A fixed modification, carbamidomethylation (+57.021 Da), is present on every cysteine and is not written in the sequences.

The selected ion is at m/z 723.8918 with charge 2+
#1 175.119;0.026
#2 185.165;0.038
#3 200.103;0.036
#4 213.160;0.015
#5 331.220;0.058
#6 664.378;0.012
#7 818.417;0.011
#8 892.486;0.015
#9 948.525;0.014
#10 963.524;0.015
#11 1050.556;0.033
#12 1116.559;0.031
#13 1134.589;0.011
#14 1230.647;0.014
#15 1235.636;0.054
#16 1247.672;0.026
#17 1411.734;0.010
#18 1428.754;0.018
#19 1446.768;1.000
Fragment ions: 175.119 is y1, 331.220 is y2, 818.417 is y6-NH3, 948.525 is y7, 1116.559 is b9, 1446.768 is precursor
Top candidate: QEQLIFIDERR
How sure: 85%
Could also be: QALSKQDMEKLR (5%)
PTMs: none | Formula: C63H103N19O20 | Calculated mass: 1445.7627 Da | Explained intensity: 79% | Order taken from the database: Q1-L4, I5-E9

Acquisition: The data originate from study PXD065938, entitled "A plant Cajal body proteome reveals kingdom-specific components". Sampled organism(s): Nicotiana benthamiana. The protease used was trypsin. The peak lists were processed by MaxQuant, which moves fragments of known charge to their 1+ m/z.